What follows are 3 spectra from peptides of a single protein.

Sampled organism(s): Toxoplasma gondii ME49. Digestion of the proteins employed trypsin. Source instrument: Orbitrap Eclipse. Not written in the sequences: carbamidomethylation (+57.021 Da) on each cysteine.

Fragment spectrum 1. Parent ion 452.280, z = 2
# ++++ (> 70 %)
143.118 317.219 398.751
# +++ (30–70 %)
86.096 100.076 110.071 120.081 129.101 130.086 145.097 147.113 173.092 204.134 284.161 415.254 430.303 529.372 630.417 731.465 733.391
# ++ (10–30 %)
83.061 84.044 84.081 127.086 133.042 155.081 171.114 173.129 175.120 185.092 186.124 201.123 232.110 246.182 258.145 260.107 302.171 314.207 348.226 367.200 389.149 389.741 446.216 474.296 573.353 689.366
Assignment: ATTTVILGK
Chance of being right: 0.99
Peak annotations:
ion	m/z
y1	147.113
y2	204.134
y3	317.219
y4	430.303
y5	529.372
y6	630.417
y7	731.465
b2	173.092
y1-H2O	129.101
y1-NH3	130.086
y2-H2O	186.124
b2-H2O	155.081
a2	145.097
LG-CO internal	143.118
LG internal	171.114
TV-CO internal	173.129
TV internal	201.123
TTV-H2O internal	284.161
TTV internal	302.171
TVI internal	314.207
TTVI internal	415.254
imm(K-NH3)	84.081
imm(L/I)	86.096

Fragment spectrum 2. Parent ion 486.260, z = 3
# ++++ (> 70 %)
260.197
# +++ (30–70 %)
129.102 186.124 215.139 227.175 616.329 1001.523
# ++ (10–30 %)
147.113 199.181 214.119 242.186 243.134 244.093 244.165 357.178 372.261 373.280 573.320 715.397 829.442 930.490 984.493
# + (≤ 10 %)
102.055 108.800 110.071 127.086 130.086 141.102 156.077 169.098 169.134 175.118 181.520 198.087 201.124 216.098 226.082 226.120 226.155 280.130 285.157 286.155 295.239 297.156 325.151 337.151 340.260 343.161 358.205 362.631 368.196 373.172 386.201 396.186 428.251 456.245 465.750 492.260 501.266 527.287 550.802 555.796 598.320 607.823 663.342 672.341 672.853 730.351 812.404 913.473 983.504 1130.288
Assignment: IENVATNVEDKPK
Chance of being right: 0.99
Peak annotations:
ion	m/z
y1	147.113
y2	244.165
y3	372.261
y5	616.329
y6	715.397
y6 2+	358.205
y7	829.442
y8	930.490
y8 2+	465.750
y9	1001.523
y9 2+	501.266
y10 2+	550.802
y11 2+	607.823
y12 2+	672.341
b2	243.134
b3	357.178
b4	456.245
b5	527.287
y1-H2O	129.102
y1-NH3	130.086
y2-H2O	226.155
y5-H2O	598.320
y9-NH3	984.493
y9-H2O 2+	492.260
y12-H2O 2+	663.342
a2	215.139
a4	428.251
NV-CO internal	186.124
TN-H2O internal	198.087
NV internal	214.119
TN internal	216.098
EN-H2O internal	226.082
EN internal	244.093
NVA internal	285.157
ENV-H2O internal	325.151
ENV internal	343.161
EDK internal	373.172
NVAT internal	386.201
imm(E)	102.055

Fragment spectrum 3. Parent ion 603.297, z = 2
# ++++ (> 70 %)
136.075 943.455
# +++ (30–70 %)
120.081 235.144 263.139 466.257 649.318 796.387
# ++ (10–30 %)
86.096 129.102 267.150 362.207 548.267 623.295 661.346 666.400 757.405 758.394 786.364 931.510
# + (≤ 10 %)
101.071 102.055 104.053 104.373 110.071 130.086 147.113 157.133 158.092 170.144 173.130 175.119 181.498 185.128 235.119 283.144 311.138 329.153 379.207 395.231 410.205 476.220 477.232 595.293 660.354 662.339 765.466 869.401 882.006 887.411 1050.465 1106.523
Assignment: VYFFTADSQK
Chance of being right: 0.99
Peak annotations:
ion	m/z
y1	147.113
y3	362.207
y4	477.232
y5	548.267
y6	649.318
y7	796.387
y8	943.455
y9	1106.523
b2	263.139
b3	410.205
y1-H2O	129.102
y1-NH3	130.086
a2	235.144
YF-CO internal	283.144
YF internal	311.138
imm(Q)	101.071
imm(F)	120.081
imm(Y)	136.075
Likely also present: RGDFFYTYPHQFTK, 3+, precursor 602.96. Ions: y3 395.231, b5 623.295, y6 757.405, b6 786.364, b7 887.411

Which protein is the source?
peptidylprolyl isomerase (TGME49_320640, S8FD30).

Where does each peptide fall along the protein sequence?
ATTTVILGK (528-536), VYFFTADSQK (563-572), IENVATNVEDKPK (740-752).

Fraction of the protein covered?
32 of the 764 residues, or 4%.